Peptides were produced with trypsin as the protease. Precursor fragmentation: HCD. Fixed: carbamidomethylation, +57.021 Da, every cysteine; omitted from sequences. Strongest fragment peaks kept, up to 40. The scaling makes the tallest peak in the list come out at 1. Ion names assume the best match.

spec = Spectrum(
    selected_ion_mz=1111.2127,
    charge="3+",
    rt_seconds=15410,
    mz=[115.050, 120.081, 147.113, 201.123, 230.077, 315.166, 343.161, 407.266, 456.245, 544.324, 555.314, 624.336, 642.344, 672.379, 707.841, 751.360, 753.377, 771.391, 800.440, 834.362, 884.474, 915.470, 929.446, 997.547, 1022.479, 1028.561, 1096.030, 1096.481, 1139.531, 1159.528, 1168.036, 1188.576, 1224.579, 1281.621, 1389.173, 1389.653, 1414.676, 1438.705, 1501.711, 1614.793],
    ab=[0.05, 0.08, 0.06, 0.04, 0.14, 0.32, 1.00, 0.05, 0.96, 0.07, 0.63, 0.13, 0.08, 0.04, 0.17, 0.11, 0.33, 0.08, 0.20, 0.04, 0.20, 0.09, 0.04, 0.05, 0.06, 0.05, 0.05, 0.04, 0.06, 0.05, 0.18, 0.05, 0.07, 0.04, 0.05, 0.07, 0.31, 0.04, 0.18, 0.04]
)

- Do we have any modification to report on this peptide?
  Yes. To report: carbamylation on the N-terminus.

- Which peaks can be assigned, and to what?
  - 147.113: y1 +K
- 407.266: y3 +FL
- 544.324: y4 +H
- 672.379: y5 +Q
- 800.440: y7 +GA
- 915.470: y8 +D
- 1028.561: y9 +L
- 1188.576: y10 +C
- 1414.676: y12 +PE
- 707.841: y12++
- 1501.711: y13 +S
- 751.360: y13++
- 1614.793: y14 +L
- 929.446: y16++ +NE
- 1022.479: y18++ +AD
- 1139.531: y20++ +SF
- 1168.036: y21++ +G
- 1224.579: y22++ +L
- 1389.173: y25++ +SEL
- 1438.705: y26++ +V
- 115.050: b1 +(carb)-A
- 230.077: b2 +D
- 343.161: b3 +I
- 456.245: b4 +I
- 555.314: b5 +V
- 642.344: b6 +S
- 771.391: b7 +E
- 884.474: b8 +L
- 997.547: b9 +L
- 1159.528: y21-NH3++
- 624.336: b6-H2O
- 753.377: b7-H2O
- 315.166: a3
- 201.123: int LS
- 120.081: imm(F)

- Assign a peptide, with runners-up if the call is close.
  {"(carb)-ADIIVSELLGSFADNELSPECLDGAQHFLK": "99%"}

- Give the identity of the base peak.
  Peak m/z 343.161 -> b3: the first 3 residues (ADI), charge 1+.

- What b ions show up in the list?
  b1, b2, b3, b4, b5, b6, b7, b8 and b9.

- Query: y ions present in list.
  y1, y3, y4, y5, y7, y8, y9, y10, y12, y13, y14, y16, y18, y20, y21, y22, y25 and y26.

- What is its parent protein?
  Protein arginine N-methyltransferase 5 (PRMT5, O14744), residues 429 to 458.